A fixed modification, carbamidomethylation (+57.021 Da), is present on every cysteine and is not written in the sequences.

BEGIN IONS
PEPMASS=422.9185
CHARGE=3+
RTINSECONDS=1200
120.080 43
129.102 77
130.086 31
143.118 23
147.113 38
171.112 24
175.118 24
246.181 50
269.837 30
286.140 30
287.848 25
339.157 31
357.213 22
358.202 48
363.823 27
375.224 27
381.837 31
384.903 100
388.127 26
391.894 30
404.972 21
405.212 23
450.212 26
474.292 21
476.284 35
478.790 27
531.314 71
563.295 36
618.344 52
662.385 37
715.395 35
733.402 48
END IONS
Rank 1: NPVKLPSGVEVK, very high, 99%
PTMs: none; Molecular formula: C57H99N15O17; Explained intensity: 54%; Cleavages seen: 9 of 11; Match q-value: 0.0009; Precursor neutral mass: 1265.734 Da; Order not fixed by the main ion series: P2-V3, K4-L5
Fragment matches: 129.102 is y1-H2O, 130.086 is y1-NH3, 147.113 is y1, 246.181 is y2, 286.140 is int GVE, 357.213 is y3-H2O, 358.202 is y7 2+, 375.224 is y3, 384.903 is y11 3+, 474.292 is y4, 478.790 is y9 2+, 531.314 is y5, 618.344 is y6, 715.395 is y7

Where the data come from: Conditions of this sample: material: biological traces on historical clothing; extract: SDS-PAGE single band, trypsin digest. Peptides were generated by digestion with trypsin. The peptides were measured on Orbitrap Astral.